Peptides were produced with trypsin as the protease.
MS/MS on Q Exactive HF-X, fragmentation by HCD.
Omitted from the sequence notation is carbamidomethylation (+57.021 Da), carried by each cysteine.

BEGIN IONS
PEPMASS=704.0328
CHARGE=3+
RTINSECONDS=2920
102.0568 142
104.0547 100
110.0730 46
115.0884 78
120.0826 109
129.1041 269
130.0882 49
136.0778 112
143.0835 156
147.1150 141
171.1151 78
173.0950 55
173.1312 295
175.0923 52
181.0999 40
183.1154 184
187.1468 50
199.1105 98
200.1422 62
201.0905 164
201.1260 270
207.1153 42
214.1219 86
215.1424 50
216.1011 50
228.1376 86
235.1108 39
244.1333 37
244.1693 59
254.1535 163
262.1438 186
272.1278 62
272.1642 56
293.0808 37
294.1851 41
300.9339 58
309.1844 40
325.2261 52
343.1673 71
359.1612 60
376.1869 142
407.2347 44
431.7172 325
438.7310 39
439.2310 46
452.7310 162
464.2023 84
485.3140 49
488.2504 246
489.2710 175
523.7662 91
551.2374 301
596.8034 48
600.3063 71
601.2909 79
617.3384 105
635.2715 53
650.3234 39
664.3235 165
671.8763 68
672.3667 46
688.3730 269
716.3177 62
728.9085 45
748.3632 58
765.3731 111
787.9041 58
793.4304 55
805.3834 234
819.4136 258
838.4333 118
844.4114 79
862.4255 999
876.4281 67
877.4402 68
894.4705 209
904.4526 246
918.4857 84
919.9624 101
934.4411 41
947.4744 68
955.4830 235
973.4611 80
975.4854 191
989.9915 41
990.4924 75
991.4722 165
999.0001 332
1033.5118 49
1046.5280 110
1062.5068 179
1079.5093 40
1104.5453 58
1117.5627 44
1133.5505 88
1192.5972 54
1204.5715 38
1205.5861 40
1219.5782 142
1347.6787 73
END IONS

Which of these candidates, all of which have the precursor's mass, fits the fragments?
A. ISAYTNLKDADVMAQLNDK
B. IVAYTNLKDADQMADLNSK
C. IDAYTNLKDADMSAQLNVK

A - ISAYTNLKDADVMAQLNDK.

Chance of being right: 0.99
Fragment annotation: 147.1150: y_1, 262.1438: y_2, 376.1869: y_3, 489.2710: y_4, 617.3384: y_5, 688.3730: y_6, 819.4136: y_7, 918.4857: y_8, 1033.5118: y_9, 1104.5453: y_10, 1219.5782: y_11, 1347.6787: y_12, 787.9041: y_14++, 838.4333: y_15++, 919.9624: y_16++, 955.4830: y_17++, 999.0001: y_18++, 201.1260: b_2, 272.1642: b_3, 650.3234: b_6, 1192.5972: b_11, 596.8034: b_11++, 129.1041: y_1-H2O, 130.0882: y_1-NH3, 244.1333: y_2-H2O, 359.1612: y_3-NH3, 600.3063: y_5-NH3, 601.2909: y_11-H2O++, 989.9915: y_18-H2O++, 990.4924: y_18-NH3++, 183.1154: b_2-H2O, 254.1535: b_3-H2O, 173.1312: a_2, 244.1693: a_3, 343.1673: internal-LND, 104.0547: M immonium, 136.0778: Y immonium
Likely co-fragmented peptide: DDKFELGVAAAEPTISSDDK (3+), giving 464.2023: y_4, 551.2374: y_5, 635.2715: b_5, 664.3235: y_6, 748.3632: b_6, 765.3731: y_7, 805.3834: b_7, 862.4255: y_8, 904.4526: b_8, 975.4854: b_9, 991.4722: y_9, 1046.5280: b_10, 1062.5068: y_10, 1117.5627: b_11, 1133.5505: y_11